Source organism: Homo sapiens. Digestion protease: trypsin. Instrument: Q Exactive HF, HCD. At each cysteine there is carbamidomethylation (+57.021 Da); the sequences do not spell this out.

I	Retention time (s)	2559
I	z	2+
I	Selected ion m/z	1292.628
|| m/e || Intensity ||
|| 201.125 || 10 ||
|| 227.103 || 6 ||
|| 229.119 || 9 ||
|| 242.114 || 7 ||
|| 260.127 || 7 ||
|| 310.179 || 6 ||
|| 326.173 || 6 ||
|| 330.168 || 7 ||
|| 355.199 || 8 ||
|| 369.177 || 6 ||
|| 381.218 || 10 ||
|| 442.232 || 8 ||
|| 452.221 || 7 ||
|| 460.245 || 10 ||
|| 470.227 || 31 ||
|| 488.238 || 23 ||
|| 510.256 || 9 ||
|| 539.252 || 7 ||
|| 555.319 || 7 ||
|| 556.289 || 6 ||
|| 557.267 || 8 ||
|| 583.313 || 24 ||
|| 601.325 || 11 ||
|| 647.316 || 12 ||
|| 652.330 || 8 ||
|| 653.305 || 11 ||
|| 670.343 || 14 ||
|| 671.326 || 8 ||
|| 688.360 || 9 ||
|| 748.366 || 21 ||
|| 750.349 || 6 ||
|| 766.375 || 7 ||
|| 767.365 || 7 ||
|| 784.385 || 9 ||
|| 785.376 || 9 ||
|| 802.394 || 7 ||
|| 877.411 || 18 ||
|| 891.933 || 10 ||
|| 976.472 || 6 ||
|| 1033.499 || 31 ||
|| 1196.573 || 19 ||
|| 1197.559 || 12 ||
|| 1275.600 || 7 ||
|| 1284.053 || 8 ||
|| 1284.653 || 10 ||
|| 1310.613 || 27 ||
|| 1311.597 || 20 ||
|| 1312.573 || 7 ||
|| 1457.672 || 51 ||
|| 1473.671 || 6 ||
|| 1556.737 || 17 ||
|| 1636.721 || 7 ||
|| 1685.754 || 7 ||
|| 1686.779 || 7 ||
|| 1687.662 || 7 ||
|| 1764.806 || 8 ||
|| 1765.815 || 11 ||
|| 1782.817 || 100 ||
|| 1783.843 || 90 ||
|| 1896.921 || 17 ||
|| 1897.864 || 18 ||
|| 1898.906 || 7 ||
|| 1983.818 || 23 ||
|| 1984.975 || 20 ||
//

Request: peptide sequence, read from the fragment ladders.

With m/z 1292.628 and charge 2+, the precursor has a neutral mass of 2583.241 Da.

y series | from C-terminus | start H2O + H+ (19.018):
y2 310.179: +291.161 = possibly K + Y
y3 381.218: +71.039 = A
y4 510.256: +129.038 = E
y5 647.316: +137.060 = H
y6 748.366: +101.050 = T
y7 877.411: +129.045 = E
y8 976.472: +99.061 = V
y9 1033.499: +57.027 = G
y10 1196.573: +163.074 = Y
y11 1310.613: +114.040 = N
y12 1457.672: +147.059 = F
y13 1556.737: +99.065 = V
y15 1782.817: +226.080 = possibly E + P
The last y ion falls 801.43 short of MH+, which corresponds to an unassigned stretch

Series: b; read from: N-terminus; start: a proton (1.007):
b2 229.119: +228.112 = possibly D + L/I, or E + V, or M + P
b3 330.168: +101.049 = T
b5 488.238: +158.070 = possibly A + S, or G + T
b6 601.325: +113.087 = L/I
b7 688.360: +87.035 = S
b8 802.394: +114.034 = N

These steps get as far as <228.112>T<158.070>LSN<226.080>VFNYGVETHEA<291.161>, leaving the gaps open. Read L as L or I.

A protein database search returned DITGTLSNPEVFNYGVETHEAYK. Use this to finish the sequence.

228.112 Da is DI, whose residues add up to 228.111.
158.070 Da is GT, whose residues add up to 158.069.
226.080 Da is PE, whose residues add up to 226.095.
291.161 Da is YK, whose residues add up to 291.158.
Peptide mass: 2583.213 Da (calculated).

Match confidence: very strong, 99%
What each peak is:
201.125,a2
227.103,PE internal
229.119,b2
242.114,TGT-H2O internal
260.127,TGT internal
310.179,y2
326.173,PEV internal
330.168,b3
369.177,b4-H2O
381.218,y3
460.245,a5
470.227,b5-H2O
488.238,b5
510.256,y4
583.313,b6-H2O
601.325,b6
647.316,y5
670.343,b7-H2O
688.360,b7
748.366,y6
750.349,PEVFNY internal
784.385,b8-H2O
785.376,b8-NH3
802.394,b8
877.411,y7
891.933,y15 2+
976.472,y8
1033.499,y9
1196.573,y10
1310.613,y11
1457.672,y12
1556.737,y13
1685.754,y14
1764.806,y15-H2O
1765.815,y15-NH3
1782.817,y15